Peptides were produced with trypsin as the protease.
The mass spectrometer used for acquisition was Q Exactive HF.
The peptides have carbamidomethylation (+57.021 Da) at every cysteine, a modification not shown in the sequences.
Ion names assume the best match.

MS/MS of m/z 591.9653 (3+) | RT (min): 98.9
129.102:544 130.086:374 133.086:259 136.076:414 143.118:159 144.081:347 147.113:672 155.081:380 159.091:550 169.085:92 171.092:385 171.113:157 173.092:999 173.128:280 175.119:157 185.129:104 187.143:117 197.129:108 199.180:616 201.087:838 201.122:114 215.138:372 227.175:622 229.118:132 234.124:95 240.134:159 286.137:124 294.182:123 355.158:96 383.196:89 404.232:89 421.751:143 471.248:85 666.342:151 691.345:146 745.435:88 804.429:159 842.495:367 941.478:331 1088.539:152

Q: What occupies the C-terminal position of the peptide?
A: K (lysine).

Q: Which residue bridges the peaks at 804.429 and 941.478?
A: Spacing 137.049 -> histidine (H), residue mass 137.059.

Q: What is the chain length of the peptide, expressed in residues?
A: Length: 16 residues.

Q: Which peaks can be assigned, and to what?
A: 129.102 y1-H2O | 130.086 y1-NH3 | 147.113 y1 | 159.091 Imm-W | 173.092 a2 | 173.128 internal LS-CO | 201.087 b2 | 201.122 internal LS | 404.232 y3 | 471.248 y8²⁺ | 666.342 y12²⁺ | 691.345 y6 | 804.429 y7 | 941.478 y8 | 1088.539 y9

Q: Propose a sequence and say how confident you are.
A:
#1 AELEGSVFHLSAEAWK, secure